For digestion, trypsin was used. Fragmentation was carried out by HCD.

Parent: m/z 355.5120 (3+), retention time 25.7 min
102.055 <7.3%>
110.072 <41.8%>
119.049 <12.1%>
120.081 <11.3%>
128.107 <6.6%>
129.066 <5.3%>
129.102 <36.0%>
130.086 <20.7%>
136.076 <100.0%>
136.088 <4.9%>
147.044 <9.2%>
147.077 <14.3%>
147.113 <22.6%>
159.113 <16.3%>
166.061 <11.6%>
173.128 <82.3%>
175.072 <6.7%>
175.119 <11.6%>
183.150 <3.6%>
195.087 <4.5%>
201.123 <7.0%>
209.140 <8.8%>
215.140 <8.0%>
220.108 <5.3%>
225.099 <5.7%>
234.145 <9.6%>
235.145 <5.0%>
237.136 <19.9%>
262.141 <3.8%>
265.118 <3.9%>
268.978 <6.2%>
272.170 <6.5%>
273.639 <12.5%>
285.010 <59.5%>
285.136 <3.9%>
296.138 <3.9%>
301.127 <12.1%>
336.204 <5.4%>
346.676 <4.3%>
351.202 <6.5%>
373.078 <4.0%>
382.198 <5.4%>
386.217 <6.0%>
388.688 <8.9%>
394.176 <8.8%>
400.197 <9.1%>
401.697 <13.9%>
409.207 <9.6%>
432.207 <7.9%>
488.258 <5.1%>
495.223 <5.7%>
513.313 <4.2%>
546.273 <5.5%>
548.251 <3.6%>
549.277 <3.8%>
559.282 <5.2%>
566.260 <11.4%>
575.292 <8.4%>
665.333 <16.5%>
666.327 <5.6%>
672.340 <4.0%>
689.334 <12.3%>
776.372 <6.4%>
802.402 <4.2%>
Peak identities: y1 at 147.113, y2 at 234.145, y3 at 394.176, y4 at 495.223, y5 at 566.260, y6 at 665.333, y7^2+ at 401.697, b3 at 400.197, y1-H2O at 129.102, y1-NH3 at 130.086, y5-H2O at 548.251, a2 at 235.145, int VHV at 336.204, immonium H at 110.072, immonium Y at 136.076
Possible identities: {"YVHVATC(cam)SK": "confident, 99%"}
Precursor error: +2.0 ppm | Bond coverage: 7 of 8 | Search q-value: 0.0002 | Order not shown by the fragments: Y1-V2